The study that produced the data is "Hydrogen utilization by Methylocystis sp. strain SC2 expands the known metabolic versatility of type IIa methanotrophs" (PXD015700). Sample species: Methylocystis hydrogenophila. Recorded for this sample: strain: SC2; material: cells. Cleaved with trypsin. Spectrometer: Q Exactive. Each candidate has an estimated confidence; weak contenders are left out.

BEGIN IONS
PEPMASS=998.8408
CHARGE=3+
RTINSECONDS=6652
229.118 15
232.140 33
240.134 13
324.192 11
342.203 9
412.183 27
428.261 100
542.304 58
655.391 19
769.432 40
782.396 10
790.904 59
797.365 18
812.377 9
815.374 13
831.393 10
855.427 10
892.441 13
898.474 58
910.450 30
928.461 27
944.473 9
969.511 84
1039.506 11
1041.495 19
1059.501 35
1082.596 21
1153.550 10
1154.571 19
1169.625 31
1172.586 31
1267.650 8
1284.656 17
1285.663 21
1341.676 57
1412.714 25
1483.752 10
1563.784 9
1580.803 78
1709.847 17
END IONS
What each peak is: no ion series assigned
Peptide: unidentified